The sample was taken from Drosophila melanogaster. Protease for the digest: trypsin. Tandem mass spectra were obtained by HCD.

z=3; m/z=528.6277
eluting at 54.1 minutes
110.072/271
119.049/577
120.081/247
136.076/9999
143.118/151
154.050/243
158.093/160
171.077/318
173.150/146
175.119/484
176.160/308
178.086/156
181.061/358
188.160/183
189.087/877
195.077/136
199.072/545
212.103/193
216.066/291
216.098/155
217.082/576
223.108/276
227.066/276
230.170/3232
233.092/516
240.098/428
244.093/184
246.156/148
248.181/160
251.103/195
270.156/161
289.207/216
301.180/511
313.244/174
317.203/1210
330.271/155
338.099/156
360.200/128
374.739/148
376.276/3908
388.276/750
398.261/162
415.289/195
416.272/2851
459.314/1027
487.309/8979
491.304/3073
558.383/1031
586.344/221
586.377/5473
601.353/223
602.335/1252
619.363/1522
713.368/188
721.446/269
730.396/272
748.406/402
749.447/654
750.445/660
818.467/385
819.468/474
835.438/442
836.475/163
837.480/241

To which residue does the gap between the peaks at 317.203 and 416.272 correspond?
For a gap of 99.069, the match is valine (V), with residue mass 99.068.

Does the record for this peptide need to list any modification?
Yes, a TMT 6/10/11-plex tag on the N-terminus and a TMT 6/10/11-plex tag on K10.

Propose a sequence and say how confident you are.
[TMT6plex]-SVAVYSEQDK[TMT6plex], 99%

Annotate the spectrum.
[(136.076, "Imm-Y"), (189.087, "SE-CO internal"), (199.072, "SE-H2O internal"), (216.098, "QD-CO internal"), (217.082, "SE internal"), (223.108, "YS-CO internal"), (230.170, "cleaved tag"), (233.092, "YS-H2O internal"), (244.093, "QD internal"), (246.156, "y2++"), (251.103, "YS internal"), (289.207, "a1+"), (301.180, "y3-H2O++"), (317.203, "b1+"), (376.276, "y1+"), (388.276, "a2+"), (398.261, "b2-H2O+"), (416.272, "b2+"), (459.314, "a3+"), (487.309, "b3+"), (491.304, "y2+"), (558.383, "a4+"), (586.377, "b4+"), (601.353, "y3-H2O+"), (602.335, "y3-NH3+"), (619.363, "y3+"), (721.446, "a5+"), (730.396, "y4-H2O+"), (748.406, "y4+"), (749.447, "b5+"), (818.467, "b6-H2O+"), (835.438, "y5+"), (836.475, "b6+")]

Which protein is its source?
Pyruvate carboxylase (Pcb, Q0E9E2), residues 65 to 74.

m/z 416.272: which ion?
Assignment for m/z 416.272: b2+, i.e. the first 2 residues (SV), charge 1+.

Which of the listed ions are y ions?
y1, y2, y3, y4 and y5.